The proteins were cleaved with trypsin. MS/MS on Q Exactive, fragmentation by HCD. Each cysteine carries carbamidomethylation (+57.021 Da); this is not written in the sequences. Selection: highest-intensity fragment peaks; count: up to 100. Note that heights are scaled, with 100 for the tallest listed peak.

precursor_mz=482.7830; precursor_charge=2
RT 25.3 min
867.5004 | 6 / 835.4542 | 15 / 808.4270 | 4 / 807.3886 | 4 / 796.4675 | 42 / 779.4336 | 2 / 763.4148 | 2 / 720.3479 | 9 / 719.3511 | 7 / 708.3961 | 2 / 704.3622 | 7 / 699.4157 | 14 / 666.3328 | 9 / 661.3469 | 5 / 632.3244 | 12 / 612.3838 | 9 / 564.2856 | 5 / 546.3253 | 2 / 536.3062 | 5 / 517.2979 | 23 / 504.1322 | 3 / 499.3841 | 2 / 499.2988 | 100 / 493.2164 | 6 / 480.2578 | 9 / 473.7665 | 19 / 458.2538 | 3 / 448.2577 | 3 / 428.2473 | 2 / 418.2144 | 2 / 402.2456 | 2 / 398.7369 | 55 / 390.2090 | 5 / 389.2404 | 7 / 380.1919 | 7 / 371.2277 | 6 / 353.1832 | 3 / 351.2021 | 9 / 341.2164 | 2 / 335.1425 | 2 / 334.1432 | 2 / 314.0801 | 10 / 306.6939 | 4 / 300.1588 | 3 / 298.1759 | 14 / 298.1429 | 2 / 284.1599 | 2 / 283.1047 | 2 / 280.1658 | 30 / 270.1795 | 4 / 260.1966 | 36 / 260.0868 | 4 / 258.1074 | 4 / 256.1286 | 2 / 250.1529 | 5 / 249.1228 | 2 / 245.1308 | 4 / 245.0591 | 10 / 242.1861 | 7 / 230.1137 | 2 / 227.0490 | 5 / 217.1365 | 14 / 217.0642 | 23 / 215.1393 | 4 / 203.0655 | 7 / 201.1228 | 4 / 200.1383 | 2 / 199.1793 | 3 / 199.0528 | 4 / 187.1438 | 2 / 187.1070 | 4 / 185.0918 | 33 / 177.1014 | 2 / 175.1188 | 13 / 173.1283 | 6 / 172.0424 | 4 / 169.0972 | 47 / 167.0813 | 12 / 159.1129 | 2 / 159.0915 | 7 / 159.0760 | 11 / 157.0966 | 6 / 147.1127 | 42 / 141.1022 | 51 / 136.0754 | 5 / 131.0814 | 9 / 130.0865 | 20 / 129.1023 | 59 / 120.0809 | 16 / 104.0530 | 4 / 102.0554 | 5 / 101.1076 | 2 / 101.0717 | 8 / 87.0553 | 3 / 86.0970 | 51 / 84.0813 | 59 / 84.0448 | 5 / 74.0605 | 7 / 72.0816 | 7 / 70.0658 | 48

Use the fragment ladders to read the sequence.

Neutral precursor mass: 963.551 Da, from m/z 482.7830 at charge 2+.

From a start of water plus a proton (19.018), the y ions read from the C-terminal end:
y1 175.1188: +156.1010 = R
y ion 402.2456: +227.1268 = a gap that could be A + R, or L/I + N, or Q + V
y ion 499.2988: +97.0532 = P
y ion 612.3838: +113.0850 = L/I
y ion 699.4157: +87.0319 = S
y ion 796.4675: +97.0518 = P
y ion 867.5004: +71.0329 = A
Last y ion to whole peptide (MH+): 97.06 = P

b series, read from the N-terminus, beginning at a proton (1.007):
b2 169.0972: +168.0899 = a gap that could be A + P
b4 353.1832: +184.0860 = a gap that could be P + S

Sequence with mass gaps: PAPSLP<227.1268>R. L is written for L/I.

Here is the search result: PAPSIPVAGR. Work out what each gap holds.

Gap 227.1268 -> VAG (227.127)
The peptide's calculated mass is 963.550 Da.

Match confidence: 99%
Interpreted peaks: imm(P) 70.0658 | imm(V) 72.0816 | imm(L/I) 86.0970 | a2 141.1022 | b2 169.0972 | y1 175.1188 | y5^2 250.1529 | int APS 256.1286 | int PSI-18 280.1658 | int PSI 298.1759 | y6^2 306.6939 | b4 353.1832 | y8^2 398.7369 | y4 402.2456 | b5-18 448.2577 | y5 499.2988 | y6 612.3838 | y7 699.4157 | y8-17 779.4336 | y8 796.4675 | y9 867.5004